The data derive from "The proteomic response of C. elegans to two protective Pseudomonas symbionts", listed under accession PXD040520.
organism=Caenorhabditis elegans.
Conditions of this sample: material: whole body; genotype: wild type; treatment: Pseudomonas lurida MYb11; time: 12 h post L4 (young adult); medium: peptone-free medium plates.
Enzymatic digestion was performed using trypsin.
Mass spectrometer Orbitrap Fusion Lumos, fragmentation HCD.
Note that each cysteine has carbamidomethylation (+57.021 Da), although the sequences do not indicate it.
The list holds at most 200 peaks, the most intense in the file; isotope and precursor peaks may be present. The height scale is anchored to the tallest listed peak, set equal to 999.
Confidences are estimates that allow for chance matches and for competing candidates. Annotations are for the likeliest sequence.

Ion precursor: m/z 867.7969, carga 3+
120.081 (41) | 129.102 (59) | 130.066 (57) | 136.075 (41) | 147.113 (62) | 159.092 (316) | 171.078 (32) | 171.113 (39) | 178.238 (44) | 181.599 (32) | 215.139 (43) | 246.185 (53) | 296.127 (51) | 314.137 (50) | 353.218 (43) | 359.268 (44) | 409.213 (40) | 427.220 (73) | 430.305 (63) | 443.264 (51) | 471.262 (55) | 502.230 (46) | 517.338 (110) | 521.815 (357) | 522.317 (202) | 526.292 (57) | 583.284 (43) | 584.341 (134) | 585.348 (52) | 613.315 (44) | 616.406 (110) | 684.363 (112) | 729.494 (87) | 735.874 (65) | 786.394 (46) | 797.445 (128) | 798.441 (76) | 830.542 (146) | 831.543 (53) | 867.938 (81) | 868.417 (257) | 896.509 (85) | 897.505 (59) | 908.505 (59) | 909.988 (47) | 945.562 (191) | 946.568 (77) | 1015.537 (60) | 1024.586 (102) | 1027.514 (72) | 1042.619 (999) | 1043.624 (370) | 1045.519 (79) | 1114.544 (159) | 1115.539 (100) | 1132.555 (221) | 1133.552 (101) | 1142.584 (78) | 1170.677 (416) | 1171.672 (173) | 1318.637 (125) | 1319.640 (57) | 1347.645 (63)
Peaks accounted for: 129.102 y1-H2O, 147.113 y1, 159.092 imm. W, 171.113 internal LG, 215.139 internal TI, 246.185 y2, 296.127 internal PN(+0.98)T-H2O, 314.137 internal PN(+0.98)T, 359.268 y3, 427.220 internal PN(+0.98)TI, 430.305 y4, 443.264 a4, 471.262 b4, 517.338 y5, 521.815 y10(2+), 522.317 y10(2+) M+1, 526.292 internal PN(+0.98)TIV, 584.341 b5, 585.348 b5 M+1, 616.406 y6, 729.494 y7, 735.874 b14-H2O(2+), 786.394 b7, 830.542 y8, 831.543 y8 M+1, 908.505 y18(2+), 945.562 y9, 946.568 y9 M+1, 1027.514 b10-H2O, 1042.619 y10, 1043.624 y10 M+1, 1045.519 b10, 1114.544 b11-H2O, 1115.539 b11-H2O M+1, 1132.555 b11, 1133.552 b11 M+1, 1170.677 y12, 1171.672 y12 M+1, 1318.637 b12, 1319.640 b12 M+1
Interpretation: KDQVISDTGTSWLGAPN(+0.98)TIVSAIVK, 0.99
Modifications: deamidation on N17; Elemental formula: C115H189N29O39; Calculated monoisotopic mass: 2600.3697 Da; Precursor error: -0.3 ppm; Cleavages seen: 17 of 24; Protein: Aspartic protease 1 (asp-1, G5EEI4); Residues the ladder does not order: K1-V4, S6-D7, T8-T10, G14-A15